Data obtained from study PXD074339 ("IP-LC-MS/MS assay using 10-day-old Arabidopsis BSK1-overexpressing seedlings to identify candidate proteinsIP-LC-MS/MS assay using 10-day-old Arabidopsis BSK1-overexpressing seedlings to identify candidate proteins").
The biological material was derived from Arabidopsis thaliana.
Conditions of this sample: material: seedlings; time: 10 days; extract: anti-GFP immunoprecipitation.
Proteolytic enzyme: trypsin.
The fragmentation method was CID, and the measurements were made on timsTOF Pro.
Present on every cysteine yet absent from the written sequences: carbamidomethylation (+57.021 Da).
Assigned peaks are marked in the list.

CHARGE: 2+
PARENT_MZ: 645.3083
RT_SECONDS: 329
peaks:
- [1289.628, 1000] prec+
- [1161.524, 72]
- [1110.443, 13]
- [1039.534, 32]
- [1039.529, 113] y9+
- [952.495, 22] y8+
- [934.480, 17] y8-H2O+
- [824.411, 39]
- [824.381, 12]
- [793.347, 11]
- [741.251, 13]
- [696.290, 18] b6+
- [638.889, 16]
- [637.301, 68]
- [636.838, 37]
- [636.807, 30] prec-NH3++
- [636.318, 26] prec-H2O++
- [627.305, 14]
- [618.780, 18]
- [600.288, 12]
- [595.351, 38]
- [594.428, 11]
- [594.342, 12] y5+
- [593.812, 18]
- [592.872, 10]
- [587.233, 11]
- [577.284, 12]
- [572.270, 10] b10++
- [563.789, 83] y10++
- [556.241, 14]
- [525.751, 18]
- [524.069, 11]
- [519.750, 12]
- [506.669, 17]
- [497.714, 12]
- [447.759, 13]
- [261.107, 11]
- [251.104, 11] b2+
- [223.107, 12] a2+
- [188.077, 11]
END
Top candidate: YSSKDDRYGAK (99%)
Modified residues: none | Formula: C55H84N16O20 | Precursor mass error: -2.1 ppm | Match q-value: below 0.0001 | Observed mass: 1288.602 Da